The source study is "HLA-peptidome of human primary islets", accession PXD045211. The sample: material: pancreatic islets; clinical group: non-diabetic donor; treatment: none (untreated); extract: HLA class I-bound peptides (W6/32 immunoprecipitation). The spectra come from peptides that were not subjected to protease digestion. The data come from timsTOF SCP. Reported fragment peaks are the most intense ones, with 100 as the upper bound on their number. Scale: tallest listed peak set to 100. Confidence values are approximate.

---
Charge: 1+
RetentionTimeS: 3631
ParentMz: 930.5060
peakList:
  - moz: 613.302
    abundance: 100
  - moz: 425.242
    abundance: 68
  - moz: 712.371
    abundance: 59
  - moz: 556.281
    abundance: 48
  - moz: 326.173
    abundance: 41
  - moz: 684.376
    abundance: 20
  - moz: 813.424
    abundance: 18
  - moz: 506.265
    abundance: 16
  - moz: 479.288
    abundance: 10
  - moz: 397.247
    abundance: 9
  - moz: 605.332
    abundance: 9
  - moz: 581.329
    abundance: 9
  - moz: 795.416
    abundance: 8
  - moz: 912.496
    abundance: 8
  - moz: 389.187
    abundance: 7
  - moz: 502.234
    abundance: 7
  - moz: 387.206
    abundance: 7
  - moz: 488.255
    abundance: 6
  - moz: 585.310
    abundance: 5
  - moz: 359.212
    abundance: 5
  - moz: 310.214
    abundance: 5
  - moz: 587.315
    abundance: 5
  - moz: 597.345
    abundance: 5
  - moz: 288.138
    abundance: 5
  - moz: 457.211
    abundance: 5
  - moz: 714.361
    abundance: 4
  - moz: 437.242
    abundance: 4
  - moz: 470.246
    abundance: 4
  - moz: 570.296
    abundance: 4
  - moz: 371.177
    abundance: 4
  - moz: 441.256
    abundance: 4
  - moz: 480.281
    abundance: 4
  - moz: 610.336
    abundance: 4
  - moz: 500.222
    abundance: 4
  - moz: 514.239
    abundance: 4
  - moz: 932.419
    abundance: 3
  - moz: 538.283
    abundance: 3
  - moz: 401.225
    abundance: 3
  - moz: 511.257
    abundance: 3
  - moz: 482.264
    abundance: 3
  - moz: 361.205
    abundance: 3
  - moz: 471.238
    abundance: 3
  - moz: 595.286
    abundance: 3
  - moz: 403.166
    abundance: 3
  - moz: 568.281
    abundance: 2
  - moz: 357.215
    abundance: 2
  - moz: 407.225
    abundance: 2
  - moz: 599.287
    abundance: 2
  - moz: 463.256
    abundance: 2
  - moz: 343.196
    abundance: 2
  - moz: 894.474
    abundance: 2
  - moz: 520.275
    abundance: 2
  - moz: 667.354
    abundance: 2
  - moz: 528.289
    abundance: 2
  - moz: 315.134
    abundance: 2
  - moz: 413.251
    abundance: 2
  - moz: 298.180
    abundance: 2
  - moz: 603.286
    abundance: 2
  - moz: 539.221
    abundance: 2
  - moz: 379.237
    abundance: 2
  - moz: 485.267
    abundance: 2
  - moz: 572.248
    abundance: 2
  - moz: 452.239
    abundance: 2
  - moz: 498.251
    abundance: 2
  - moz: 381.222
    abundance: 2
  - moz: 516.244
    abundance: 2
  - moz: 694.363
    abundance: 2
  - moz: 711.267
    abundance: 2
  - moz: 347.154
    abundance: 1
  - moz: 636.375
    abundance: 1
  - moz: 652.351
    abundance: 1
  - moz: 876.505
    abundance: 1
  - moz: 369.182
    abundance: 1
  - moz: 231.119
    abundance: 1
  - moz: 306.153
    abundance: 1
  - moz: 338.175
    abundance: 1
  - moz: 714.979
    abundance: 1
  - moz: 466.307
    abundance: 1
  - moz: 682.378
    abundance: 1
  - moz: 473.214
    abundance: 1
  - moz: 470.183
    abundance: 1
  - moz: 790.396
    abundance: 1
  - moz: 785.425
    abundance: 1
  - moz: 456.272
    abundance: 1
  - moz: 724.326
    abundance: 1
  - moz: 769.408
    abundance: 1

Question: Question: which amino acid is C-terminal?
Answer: V = valine.

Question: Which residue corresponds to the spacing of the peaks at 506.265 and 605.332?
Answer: The distance between the peaks is 99.067, which fits the residue mass of valine (V), 99.068.

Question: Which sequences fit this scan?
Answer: DPIVMGVTV
Assignment confidence: confident
Other contenders: none

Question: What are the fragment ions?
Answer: 231.119 = int(VM); 288.138 = int(VMG); 298.180 = a3; 310.214 = int(PIV); 326.173 = b3; 357.215 = y4-H2O; 387.206 = int(VMGV); 389.187 = int(MGVT); 397.247 = a4; 401.225 = int(IVMG); 407.225 = b4-H2O; 425.242 = b4; 441.256 = int(PIVM); 488.255 = y5-H2O; 506.265 = y5; 528.289 = a5; 556.281 = b5; 585.310 = a6; 595.286 = b6-H2O; 597.345 = int(PIVMGV); 605.332 = y6; 613.302 = b6; 684.376 = a7; 694.363 = b7-H2O; 712.371 = b7; 785.425 = a8; 795.416 = b8-H2O; 813.424 = b8; 912.496 = precursor-H2O

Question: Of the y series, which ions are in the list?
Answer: y5 and y6.

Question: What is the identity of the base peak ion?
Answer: m/z 613.302 is b6: the first 6 residues (DPIVMG), charge 1+.

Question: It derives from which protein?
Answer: Eukaryotic translation initiation factor 5B (EIF5B, O60841), residues 1106 to 1114.